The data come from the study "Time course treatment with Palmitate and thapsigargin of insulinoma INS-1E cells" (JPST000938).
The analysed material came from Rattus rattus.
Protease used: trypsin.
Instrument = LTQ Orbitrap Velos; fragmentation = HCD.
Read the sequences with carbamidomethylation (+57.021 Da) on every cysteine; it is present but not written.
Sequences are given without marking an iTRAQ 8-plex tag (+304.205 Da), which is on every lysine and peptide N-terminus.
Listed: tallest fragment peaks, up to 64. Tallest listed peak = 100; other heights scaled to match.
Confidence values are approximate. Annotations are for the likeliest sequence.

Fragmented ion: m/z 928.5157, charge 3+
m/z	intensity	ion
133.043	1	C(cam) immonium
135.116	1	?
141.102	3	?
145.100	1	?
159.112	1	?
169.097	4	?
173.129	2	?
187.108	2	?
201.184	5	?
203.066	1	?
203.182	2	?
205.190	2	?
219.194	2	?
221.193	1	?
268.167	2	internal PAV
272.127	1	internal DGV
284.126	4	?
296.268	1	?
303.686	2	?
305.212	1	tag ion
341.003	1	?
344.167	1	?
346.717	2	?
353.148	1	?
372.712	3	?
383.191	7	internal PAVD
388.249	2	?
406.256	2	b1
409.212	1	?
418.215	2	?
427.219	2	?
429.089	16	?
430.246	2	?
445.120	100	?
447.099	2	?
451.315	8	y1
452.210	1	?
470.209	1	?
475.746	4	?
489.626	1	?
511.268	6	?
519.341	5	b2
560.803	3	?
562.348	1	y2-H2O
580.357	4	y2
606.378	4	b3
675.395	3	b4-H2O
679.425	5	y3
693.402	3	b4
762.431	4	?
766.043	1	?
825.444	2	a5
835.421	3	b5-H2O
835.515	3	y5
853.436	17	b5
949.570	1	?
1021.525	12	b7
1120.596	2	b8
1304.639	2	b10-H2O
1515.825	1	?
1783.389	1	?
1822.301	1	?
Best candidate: TLSSCPAVDSVVSLLDGVVEK [firm]
Chemical formula: C107[13C]14H207N29[15N]2O40S | Monoisotopic mass: 2782.5248 Da | Precursor mass error: +0.2 ppm | Explained intensity: 31% | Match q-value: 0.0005 | Neutral mass: 2782.525 Da